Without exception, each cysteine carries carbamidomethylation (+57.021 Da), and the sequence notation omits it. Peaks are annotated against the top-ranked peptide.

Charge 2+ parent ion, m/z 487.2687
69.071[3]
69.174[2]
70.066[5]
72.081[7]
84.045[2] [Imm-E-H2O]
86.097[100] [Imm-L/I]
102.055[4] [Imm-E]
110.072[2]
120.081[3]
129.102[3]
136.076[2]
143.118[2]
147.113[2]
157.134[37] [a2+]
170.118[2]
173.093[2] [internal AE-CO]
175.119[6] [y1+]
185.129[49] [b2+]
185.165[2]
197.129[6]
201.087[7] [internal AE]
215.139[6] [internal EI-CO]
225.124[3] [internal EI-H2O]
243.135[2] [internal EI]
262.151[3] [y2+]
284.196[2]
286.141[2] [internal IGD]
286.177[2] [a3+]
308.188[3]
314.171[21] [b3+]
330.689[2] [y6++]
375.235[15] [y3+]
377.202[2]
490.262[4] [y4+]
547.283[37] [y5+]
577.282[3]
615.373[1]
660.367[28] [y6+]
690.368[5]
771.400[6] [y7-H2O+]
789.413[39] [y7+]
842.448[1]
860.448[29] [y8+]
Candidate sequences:
  IAEIGDLSR, probability 99%
Mods: none; Elemental formula: C41H72N12O15; Precursor error: -1.2 ppm; Intensity explained: 87%; Bond coverage: 8 of 8; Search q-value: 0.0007

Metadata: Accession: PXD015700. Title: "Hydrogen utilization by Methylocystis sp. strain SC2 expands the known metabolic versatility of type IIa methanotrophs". The sample originates from Methylocystis hydrogenophila. Conditions of this sample: strain: SC2; material: cells. enzyme=trypsin. Spectrometer: Q Exactive.